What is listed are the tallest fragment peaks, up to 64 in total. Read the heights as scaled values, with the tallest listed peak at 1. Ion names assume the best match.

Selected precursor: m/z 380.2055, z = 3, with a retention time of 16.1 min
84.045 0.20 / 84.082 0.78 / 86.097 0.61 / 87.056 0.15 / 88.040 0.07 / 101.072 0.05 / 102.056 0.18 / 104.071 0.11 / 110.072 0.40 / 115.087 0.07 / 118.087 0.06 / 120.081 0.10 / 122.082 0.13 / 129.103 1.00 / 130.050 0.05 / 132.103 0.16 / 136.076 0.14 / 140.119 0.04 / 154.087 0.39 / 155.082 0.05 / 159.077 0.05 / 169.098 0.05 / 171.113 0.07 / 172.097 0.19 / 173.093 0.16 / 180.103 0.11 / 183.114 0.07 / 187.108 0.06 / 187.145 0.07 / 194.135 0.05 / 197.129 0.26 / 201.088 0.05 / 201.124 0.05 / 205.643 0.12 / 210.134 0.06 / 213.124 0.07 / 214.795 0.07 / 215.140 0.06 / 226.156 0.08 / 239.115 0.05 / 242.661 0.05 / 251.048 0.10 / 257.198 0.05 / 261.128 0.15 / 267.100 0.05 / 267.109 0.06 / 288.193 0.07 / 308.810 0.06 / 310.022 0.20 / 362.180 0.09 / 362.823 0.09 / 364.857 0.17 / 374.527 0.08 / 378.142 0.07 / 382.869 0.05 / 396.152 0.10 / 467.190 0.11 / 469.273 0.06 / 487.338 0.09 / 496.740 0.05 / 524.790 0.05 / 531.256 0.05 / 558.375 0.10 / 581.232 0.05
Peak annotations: 84.045 imm E-18; 84.082 imm K-17; 86.097 imm L/I; 87.056 imm N; 102.056 imm E; 110.072 imm H; 132.103 y1; 239.115 a2; 267.109 b2; 374.527 precursor-17(3+); 378.142 b3-18; 396.152 b3; 467.190 b4; 487.338 y4; 558.375 y5; 581.232 b5
Suggested sequence: HEEANAARKL (0.99)
Modified residues: none
Molecular formula: C47H79N17O16
Cleavages seen: 6 of 9
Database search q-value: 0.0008
Species: Homo sapiens
Measured neutral mass: 1137.595 Da

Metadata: The sample originates from Homo sapiens. The sample: strain: HAP1; material: cultured cells; extract: HLA class I immunopeptides (W6/32 immunoprecipitation). A protease was not used on the sample before the peptides were measured. Tandem mass spectra were obtained on Q Exactive HF by means of HCD fragmentation.